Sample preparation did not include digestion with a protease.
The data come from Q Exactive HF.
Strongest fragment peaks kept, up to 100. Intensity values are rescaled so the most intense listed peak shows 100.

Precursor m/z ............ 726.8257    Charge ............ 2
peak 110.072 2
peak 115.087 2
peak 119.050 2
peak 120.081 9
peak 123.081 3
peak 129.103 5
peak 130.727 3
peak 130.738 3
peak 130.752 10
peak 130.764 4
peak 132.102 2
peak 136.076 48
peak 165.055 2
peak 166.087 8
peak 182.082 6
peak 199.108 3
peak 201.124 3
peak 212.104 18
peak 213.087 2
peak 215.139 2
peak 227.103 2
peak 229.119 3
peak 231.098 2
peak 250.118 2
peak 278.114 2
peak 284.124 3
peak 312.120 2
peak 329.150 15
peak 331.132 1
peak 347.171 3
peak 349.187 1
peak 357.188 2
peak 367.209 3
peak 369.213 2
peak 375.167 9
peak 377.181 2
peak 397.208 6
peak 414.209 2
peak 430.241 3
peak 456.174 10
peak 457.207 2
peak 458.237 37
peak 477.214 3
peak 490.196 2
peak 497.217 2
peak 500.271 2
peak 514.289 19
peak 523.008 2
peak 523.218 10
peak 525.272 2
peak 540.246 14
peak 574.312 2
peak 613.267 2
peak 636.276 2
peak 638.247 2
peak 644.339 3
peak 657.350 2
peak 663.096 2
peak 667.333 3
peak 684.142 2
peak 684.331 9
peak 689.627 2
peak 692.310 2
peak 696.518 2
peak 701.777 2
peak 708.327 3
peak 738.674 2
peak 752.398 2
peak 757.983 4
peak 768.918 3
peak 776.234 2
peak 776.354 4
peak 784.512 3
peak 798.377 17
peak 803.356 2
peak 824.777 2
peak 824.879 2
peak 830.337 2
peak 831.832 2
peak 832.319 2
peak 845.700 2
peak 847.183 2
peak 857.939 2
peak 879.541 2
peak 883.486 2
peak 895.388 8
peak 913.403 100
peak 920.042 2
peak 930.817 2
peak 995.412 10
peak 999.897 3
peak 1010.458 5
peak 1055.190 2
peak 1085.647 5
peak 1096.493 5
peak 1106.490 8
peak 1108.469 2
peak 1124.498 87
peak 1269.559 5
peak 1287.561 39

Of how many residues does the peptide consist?
12 amino acid residues.

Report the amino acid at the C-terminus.
F, phenylalanine.

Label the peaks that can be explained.
| m/z | ion |
|---|---|
| 166.09 | y1 +F |
| 329.15 | y2 +Y |
| 540.25 | y4 +PN |
| 995.41 | y8 |
| 357.19 | b3 +REA |
| 458.24 | b4 +T |
| 684.33 | b6 +PE |
| 798.38 | b7 +N |
| 913.40 | b8 +D |
| 457.21 | b8²⁺ |
| 1010.46 | b9 +P |
| 1124.50 | b10 +N |
| 1287.56 | b11 +Y |
| 523.22 | y4-NH3 |
| 638.25 | y5-NH3 |
| 895.39 | b8-H2O |
| 497.22 | b9-NH3²⁺ |
| 1106.49 | b10-H2O |
| 1269.56 | b11-H2O |
| 430.24 | a4 |
| 199.11 | internal-TP |
| 212.10 | internal-PN |
| 213.09 | internal-DP |
| 227.10 | internal-PE |
| 250.12 | internal-NY-CO |
| 278.11 | internal-NY |
| 375.17 | internal-PNY |
| 456.17 | internal-PEND |
| 490.20 | internal-DPNY |
| 120.08 | immonium F |
| 136.08 | immonium Y |

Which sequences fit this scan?
REATPENDPNYF [0.99]

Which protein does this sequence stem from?
Polyadenylate-binding protein-interacting protein 1 (PAIP1, Q9H074), residues 387 to 398.

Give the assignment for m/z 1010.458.
m/z: 1010.458 | Ion: b9 | Description: the first 9 residues (REATPENDP), charge 1+